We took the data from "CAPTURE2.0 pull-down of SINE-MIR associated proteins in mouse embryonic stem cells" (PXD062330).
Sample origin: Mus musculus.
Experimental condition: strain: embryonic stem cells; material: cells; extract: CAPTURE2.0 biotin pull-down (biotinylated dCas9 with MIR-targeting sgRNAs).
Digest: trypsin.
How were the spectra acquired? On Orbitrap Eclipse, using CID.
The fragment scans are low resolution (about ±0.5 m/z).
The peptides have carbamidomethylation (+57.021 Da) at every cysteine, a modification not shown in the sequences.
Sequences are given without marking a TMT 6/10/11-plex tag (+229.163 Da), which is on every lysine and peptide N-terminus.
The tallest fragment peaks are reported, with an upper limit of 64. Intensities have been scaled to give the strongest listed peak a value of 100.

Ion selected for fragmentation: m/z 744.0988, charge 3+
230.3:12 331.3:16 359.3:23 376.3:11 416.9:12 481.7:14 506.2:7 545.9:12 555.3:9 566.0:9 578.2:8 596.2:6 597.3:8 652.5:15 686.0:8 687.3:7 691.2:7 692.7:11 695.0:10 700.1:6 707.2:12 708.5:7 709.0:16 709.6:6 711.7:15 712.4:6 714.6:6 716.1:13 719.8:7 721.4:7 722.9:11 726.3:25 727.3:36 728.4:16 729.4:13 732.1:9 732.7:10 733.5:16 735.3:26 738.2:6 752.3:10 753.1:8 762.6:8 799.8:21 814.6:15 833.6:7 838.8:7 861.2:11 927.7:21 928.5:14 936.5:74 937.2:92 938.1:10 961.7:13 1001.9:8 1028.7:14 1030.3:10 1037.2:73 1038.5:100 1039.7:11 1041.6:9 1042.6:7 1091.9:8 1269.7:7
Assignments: 376.3 (y1) | 733.5 (y2) | 416.9 (y3²⁺) | 961.7 (y4) | 481.7 (y4²⁺) | 545.9 (y5²⁺) | 652.5 (y7²⁺) | 709.0 (y8²⁺) | 752.3 (y9²⁺) | 838.8 (y11²⁺) | 936.5 (y13²⁺) | 359.3 (b1) | 555.3 (b3) | 727.3 (b5) | 1041.6 (b8) | 1269.7 (b10) | 331.3 (a1) | 814.6 (b6 or y3-H2O) | 927.7 (b7 or y13-H2O²⁺) | 738.2 (precursor-H2O³⁺) | 728.4 (b5+i) | 1042.6 (b8+i)
Peptide call: EPVGDSINVEEVKK - 0.99
Modified residues: only the fixed ones
Molecular formula: C90[13C]12H171N20[15N]3O31
Calculated monoisotopic mass: 2229.2825 Da
Bond coverage: 11 of 13
Protein: Proliferation marker protein Ki-67 (Mki67, E9PVX6)
Organism: Mus musculus